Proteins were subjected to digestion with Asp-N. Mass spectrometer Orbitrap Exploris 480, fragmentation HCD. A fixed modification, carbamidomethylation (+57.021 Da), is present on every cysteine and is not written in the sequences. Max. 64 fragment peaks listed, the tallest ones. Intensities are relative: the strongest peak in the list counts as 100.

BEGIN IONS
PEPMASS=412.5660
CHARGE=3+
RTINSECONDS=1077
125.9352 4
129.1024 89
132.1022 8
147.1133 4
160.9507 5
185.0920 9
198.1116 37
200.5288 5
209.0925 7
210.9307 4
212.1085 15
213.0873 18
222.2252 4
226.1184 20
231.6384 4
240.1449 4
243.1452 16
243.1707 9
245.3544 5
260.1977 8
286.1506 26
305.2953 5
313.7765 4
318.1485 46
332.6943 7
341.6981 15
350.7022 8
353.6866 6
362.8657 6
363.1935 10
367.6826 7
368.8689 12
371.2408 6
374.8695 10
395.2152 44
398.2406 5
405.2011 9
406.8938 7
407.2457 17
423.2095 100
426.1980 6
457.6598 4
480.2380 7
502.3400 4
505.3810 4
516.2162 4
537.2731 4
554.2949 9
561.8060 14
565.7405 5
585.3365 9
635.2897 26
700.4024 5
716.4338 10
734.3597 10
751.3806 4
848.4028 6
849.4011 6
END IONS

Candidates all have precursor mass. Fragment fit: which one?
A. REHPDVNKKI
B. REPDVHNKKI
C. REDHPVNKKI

Option A.

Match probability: 0.99
Peak identities:
132.1022 → y1
185.0920 → internal PD-CO
212.1085 → b3++
213.0873 → internal PD
243.1452 → internal NK
243.1707 → y2-NH3
260.1977 → y2
286.1506 → b2
318.1485 → b5++
367.6826 → b6++
371.2408 → internal NKK
395.2152 → a3
398.2406 → y7-H2O++
405.2011 → b3-H2O
406.8938 → parent-NH3+++
407.2457 → y7++
423.2095 → b3
426.1980 → internal PDVN
480.2380 → b8-NH3++
502.3400 → y4
554.2949 → internal PDVNK
635.2897 → b5
716.4338 → y6
734.3597 → b6
848.4028 → b7
849.4011 → b7 isotope